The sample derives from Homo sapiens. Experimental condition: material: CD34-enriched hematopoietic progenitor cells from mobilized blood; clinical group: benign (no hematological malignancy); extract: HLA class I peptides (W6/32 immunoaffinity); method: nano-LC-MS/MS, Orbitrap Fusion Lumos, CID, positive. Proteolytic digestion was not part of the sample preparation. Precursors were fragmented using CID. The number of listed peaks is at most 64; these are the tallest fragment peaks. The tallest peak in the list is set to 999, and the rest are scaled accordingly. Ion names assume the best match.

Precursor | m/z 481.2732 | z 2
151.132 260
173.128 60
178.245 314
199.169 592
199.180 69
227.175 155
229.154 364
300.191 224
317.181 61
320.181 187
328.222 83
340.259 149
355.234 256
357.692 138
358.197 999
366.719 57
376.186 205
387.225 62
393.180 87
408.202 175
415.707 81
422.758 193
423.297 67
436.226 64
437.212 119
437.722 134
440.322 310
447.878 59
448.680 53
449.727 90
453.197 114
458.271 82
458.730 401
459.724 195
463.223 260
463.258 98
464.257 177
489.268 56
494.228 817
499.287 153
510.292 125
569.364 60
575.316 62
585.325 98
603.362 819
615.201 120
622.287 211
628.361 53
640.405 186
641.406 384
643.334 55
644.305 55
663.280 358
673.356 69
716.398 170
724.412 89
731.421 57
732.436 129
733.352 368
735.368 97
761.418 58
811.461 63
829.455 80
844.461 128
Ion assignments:
393.180	y3 +M(ox)QV
494.228	y4 +T
622.287	y6 +GA
735.368	y7 +I
227.175	b2 +LL
340.259	b3 +I
569.364	b6 +GAT
716.398	b7 +M(ox)
844.461	b8 +Q
199.180	a2
Proposed peptide: LLIGATM(ox)QV
Assignment confidence: 0.99
Also possible: -
Chemical formula: C42H76N10O13S; Monoisotopic mass: 960.5314 Da; Precursor mass error: +0.5 ppm; Matched intensity: 16%; Cleavages seen: 6 of 8; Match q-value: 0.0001; Source protein: Nuclear pore membrane glycoprotein 210 (NUP210, Q8TEM1); Residues: 1090-1098; Observed mass: 960.532 Da